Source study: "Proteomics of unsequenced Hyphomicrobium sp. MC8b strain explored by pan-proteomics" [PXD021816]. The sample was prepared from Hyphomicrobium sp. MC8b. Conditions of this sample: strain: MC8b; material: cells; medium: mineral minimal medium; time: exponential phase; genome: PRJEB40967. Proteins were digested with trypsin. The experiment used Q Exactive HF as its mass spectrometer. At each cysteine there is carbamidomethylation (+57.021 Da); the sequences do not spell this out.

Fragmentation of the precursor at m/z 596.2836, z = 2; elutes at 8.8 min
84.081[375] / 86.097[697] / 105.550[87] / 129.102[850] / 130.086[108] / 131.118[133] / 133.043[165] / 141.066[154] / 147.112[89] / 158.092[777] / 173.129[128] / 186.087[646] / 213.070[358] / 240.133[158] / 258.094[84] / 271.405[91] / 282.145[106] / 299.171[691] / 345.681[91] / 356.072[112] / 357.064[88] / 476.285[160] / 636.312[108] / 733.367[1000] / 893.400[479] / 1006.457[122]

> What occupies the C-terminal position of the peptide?
K (lysine).

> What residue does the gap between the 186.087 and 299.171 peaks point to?
For a gap of 113.084, the match is leucine or isoleucine (L/I), with residue mass 113.084.

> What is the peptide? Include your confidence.
NALCPCGSGKK
How sure: 0.99
Next best: none

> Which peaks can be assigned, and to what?
147.11 → y1
476.29 → y5
636.31 → y6
733.37 → y7
893.40 → y8
186.09 → b2
299.17 → b3
129.10 → y1-18
130.09 → y1-17
282.15 → b3-17
158.09 → a2
84.08 → immonium K-17
86.10 → immonium L/I
133.04 → immonium C(cam)

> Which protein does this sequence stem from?
Protein translocase subunit SecA (secA, A0A1I7NS47, Hyphomicrobium facile), residues 964 to 974; number of other genes with the same peptide: 1.

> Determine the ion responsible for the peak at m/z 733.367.
The peak at m/z 733.367 is the ion y7, which here means the last 7 residues (PCGSGKK), charge 1+.